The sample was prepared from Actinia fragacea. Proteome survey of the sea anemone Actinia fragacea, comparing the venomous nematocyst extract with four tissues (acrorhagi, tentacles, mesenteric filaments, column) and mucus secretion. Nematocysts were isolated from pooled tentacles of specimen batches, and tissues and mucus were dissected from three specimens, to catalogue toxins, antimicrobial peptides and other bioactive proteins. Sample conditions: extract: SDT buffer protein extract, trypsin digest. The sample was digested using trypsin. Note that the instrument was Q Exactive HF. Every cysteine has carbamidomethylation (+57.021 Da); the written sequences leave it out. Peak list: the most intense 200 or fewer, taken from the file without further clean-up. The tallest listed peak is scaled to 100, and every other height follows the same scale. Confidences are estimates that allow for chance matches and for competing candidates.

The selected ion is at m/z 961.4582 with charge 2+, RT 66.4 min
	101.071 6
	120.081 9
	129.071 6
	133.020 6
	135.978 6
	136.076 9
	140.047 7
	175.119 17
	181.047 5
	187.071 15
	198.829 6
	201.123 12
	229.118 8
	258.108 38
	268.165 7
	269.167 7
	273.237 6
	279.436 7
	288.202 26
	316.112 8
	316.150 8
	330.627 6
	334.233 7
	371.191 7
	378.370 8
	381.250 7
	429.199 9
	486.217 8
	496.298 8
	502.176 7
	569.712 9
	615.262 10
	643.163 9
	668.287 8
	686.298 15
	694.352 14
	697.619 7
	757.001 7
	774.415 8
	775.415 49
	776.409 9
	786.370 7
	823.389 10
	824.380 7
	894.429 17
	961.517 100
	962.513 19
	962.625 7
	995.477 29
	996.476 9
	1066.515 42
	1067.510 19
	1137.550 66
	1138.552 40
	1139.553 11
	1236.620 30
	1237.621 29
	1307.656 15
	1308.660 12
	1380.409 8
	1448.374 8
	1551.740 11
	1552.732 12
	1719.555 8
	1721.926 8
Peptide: DAALDEAVAATAEYQDLR
Assignment confidence: near certain
Next best: -
Theoretical neutral mass: 1920.9065 Da
Backbone bonds with an ion: 14 of 17
Precursor neutral mass: 1920.902 Da
Order taken from the database: D1-A2, Y14-D16
Fragment ions: 101.07: imm Q, 136.08: imm Y, 175.12: y1, 187.07: b2, 201.12: internal LD-28, 229.12: internal LD, 258.11: b3, 288.20: y2, 316.11: internal DEA, 371.19: b4, 429.20: internal ALDE, 486.22: b5, 615.26: b6, 668.29: b7-18, 686.30: b7, 694.35: y5, 823.39: y6, 894.43: y7, 995.48: y8, 996.48: y8 iso1, 1066.52: y9, 1067.51: y9 iso1, 1137.55: y10, 1138.55: y10 iso1, 1139.55: y10 iso2, 1236.62: y11, 1237.62: y11 iso1, 1307.66: y12, 1308.66: y12 iso1, 1551.74: y14, 1552.73: y14 iso1